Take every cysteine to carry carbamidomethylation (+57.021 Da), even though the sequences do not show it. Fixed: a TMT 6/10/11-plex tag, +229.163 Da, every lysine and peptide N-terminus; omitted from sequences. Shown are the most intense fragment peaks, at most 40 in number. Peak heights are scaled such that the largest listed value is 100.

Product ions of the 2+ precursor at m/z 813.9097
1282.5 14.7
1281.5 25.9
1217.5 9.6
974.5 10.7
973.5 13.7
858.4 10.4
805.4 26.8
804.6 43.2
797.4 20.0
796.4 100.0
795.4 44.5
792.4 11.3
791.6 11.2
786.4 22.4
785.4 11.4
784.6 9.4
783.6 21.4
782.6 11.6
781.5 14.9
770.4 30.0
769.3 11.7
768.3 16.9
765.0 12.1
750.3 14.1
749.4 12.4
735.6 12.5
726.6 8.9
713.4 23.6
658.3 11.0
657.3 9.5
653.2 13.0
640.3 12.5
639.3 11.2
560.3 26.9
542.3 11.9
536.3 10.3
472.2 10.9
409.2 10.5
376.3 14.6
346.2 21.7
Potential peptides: none found
Observed mass: 1625.805 Da

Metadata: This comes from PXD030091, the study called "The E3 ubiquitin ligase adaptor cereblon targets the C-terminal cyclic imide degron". The study's record names Homo sapiens and Bos taurus. Sample conditions: strain: MM.1S; material: cells. The sample was digested using trypsin. The measurements used Orbitrap Fusion Lumos as the mass spectrometer and CID for fragmentation. Fragment m/z values are accurate only to about 0.5.